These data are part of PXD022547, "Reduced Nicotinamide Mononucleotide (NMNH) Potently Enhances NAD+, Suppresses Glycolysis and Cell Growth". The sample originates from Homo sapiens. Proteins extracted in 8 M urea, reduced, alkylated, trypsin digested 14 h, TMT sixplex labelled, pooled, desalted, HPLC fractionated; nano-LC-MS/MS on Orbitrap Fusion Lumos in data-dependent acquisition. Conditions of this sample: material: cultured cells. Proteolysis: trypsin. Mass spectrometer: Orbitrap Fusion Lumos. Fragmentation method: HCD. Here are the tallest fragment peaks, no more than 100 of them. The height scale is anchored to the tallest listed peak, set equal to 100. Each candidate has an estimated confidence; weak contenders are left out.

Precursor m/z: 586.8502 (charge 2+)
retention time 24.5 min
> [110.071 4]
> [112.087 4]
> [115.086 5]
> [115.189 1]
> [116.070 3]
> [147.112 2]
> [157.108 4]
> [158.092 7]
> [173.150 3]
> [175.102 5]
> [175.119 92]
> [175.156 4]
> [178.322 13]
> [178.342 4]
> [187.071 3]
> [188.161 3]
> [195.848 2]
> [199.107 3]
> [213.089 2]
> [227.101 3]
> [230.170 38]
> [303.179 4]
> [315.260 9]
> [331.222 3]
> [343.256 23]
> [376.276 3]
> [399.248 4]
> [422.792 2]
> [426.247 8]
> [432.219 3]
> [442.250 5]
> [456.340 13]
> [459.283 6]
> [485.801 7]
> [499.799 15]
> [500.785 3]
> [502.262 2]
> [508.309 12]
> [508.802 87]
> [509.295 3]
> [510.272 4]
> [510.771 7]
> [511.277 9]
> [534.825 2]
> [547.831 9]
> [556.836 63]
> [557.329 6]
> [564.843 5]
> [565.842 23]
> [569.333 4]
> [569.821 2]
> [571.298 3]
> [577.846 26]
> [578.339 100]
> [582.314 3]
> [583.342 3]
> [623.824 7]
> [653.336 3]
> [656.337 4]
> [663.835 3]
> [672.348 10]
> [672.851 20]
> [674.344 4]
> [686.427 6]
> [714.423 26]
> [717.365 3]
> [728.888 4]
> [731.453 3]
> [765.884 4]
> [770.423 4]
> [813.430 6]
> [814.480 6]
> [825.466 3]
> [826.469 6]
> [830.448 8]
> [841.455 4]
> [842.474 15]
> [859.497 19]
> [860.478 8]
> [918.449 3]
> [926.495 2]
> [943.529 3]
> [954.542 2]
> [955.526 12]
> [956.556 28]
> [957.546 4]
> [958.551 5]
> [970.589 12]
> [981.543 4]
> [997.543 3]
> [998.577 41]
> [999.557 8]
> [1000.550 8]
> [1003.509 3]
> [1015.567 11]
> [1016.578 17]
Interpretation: [+229.1629]-LLEEQRR
Reliability: likely, 80%
Other possibilities: anything else - long shot, 20%
Neutral mass: 1171.686 Da
Fragment ions: R-NH3 immonium (112.087) | y1-H2O+ (157.108) | y1-NH3+ (158.092) | y1+ (175.119) | whole tag (230.170) | a1+ (315.260) | y2+ (331.222) | b1+ (343.256) | y3-NH3+ (442.250) | b2+ (456.340) | y3+ (459.283) | b6++ (499.799) | y4-NH3+ (571.298) | parent-H2O++ (577.846) | parent-NH3++ (578.339) | a4+ (686.427) | b4+ (714.423) | y5+ (717.365) | y6-NH3+ (813.430) | b5-NH3+ (825.466) | y6+ (830.448) | b5+ (842.474) | a6+ (970.589) | b6+ (998.577)